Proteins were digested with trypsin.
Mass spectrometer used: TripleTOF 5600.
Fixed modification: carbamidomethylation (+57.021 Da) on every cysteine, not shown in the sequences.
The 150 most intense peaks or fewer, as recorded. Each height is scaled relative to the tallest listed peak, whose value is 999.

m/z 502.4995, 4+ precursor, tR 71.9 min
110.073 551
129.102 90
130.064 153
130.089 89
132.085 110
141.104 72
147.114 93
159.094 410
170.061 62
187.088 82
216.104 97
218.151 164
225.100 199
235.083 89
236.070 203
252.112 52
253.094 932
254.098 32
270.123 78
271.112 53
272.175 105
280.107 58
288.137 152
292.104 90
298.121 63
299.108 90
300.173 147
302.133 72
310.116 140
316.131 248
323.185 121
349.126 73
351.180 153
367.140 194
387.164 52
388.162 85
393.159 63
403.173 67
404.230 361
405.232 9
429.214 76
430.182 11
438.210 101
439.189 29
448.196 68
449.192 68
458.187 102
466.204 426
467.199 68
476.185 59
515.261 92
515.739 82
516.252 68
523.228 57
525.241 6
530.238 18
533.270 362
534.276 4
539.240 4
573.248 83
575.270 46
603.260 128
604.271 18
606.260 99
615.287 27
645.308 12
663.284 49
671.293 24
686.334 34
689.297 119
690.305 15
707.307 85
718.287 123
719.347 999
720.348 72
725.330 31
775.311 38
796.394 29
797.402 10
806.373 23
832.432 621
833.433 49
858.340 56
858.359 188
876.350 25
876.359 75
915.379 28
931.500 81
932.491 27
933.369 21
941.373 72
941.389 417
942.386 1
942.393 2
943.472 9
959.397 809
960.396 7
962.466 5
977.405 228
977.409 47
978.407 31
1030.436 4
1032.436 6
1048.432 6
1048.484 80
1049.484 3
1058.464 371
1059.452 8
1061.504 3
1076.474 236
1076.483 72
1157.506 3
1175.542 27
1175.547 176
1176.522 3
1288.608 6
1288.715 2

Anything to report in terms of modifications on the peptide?
None to report.

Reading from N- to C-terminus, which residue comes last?
Lysine, i.e. K.

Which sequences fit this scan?
  DHGGVHDGTTVVLWEWAK: confident, 99%

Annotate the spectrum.
- y1 +K, 147.11
- y2 +A, 218.15
- y3 +W, 404.23
- y4 +E, 533.27
- y5 +W, 719.35
- y6 +L, 832.43
- y7 +V, 931.50
- b2 +DH, 253.09
- b3 +G, 310.12
- b4 +G, 367.14
- b5 +V, 466.20
- b6 +H, 603.26
- b6(2+), 302.13
- b7 +D, 718.29
- b8 +G, 775.31
- b8(2+), 388.16
- b9 +T, 876.36
- b10 +T, 977.41
- b11 +V, 1076.47
- b12 +V, 1175.54
- b13 +L, 1288.61
- y1-18, 129.10
- y1-17, 130.09
- y4-18, 515.26
- y4-17, 516.25
- y5-18(2+), 351.18
- b2-18, 235.08
- b3-18, 292.10
- b4-18, 349.13
- b5-18, 448.20
- b9-18, 858.34
- b10-18, 959.40
- b11-18, 1058.46
- a2, 225.10
- a5, 438.21
- a6, 575.27
- a11, 1048.48
- LW-28 internal, 272.18
- LW internal, 300.17
- WE internal, 316.13
- EWA internal, 387.16
- LWE internal, 429.21
- WEWA internal, 573.25
- H immonium, 110.07
- W immonium, 159.09
- b2 M+1, 254.10
- y3 M+1, 405.23
- y4 M+1, 534.28
- y5 M+1, 720.35
- y6 M+1, 833.43
- b10-18 M+1, 960.40
- b10 M+1, 978.41
- a11 M+1, 1049.48